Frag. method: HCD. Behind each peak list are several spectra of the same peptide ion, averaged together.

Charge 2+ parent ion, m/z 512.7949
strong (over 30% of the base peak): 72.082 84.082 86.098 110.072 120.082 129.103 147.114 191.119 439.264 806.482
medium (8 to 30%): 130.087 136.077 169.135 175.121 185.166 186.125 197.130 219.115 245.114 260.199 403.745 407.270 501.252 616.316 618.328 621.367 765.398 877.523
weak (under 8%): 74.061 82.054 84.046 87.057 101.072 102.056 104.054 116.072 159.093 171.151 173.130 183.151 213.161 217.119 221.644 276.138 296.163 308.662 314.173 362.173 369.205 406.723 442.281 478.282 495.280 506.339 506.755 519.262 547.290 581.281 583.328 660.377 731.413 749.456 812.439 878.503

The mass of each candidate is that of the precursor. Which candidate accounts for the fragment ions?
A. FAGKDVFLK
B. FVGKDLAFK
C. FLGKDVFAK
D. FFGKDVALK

Candidate A, FAGKDVFLK. Ion types: b and y; matched: 15 for A, 7 for B, 5 for C and 6 for D.

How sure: very high
Fragment matches:
* 72.08 = Imm-V
* 84.08 = Imm-K-NH3
* 86.10 = Imm-L/I
* 120.08 = Imm-F
* 129.10 = y1-H2O
* 130.09 = y1-NH3
* 147.11 = y1
* 186.13 = internal-GK
* 191.12 = a2
* 219.12 = b2
* 260.20 = y2
* 276.14 = b3
* 362.17 = internal-DVF
* 403.75 = y7++
* 407.27 = y3
* 439.26 = y8++
* 501.25 = b5-H2O
* 506.34 = y4
* 519.26 = b5
* 618.33 = b6
* 621.37 = y5
* 749.46 = y6
* 765.40 = b7
* 806.48 = y7
* 877.52 = y8